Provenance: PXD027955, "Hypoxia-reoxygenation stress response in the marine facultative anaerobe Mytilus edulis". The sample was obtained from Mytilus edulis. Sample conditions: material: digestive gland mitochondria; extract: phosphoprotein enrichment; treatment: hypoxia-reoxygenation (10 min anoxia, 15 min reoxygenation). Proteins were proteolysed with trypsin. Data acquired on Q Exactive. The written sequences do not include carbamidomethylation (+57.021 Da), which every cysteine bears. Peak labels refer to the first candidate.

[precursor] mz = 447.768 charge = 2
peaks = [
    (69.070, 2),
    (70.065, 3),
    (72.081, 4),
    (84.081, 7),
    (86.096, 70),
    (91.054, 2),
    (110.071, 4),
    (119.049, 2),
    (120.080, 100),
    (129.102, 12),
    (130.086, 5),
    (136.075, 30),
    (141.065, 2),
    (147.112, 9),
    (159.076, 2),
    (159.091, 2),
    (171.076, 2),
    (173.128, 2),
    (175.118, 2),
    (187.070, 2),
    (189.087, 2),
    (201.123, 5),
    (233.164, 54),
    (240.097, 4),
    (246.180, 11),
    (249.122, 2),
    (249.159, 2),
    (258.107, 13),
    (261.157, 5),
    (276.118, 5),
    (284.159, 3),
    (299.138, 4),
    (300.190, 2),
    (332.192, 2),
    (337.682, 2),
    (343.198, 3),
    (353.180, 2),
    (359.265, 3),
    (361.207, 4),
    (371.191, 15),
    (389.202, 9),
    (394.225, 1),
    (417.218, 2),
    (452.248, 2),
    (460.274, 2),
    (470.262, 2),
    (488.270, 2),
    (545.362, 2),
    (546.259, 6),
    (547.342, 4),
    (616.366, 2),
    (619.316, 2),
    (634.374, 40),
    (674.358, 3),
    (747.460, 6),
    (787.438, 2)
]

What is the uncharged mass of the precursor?
893.521 Da, the result of (m/z minus 1.00728) times 2.

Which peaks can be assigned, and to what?
147.11 y1 +K, 246.18 y2 +V, 359.27 y3 +L, 547.34 y5 +TS, 634.37 y6 +S, 747.46 y7 +I, 261.16 b2 +FI, 129.10 y1-18, 130.09 y1-17, 616.37 y6-18, 233.16 a2, 171.08 ST-18 internal, 173.13 IS-28 internal, 189.09 ST internal, 201.12 IS internal, 258.11 STS-18 internal, 276.12 STS internal, 300.19 SLV internal, 389.20 ISTS internal, 72.08 immonium V, 84.08 immonium K-17, 86.10 immonium L/I, 120.08 immonium F

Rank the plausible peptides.
FISTSLVK
Chance of being right: 99%
Apparently also in the isolation window: YYLDLKENQR/3 at m/z 447.90, with 175.12 y1, 417.22 y3, 546.26 y4, 674.36 y5, 787.44 y6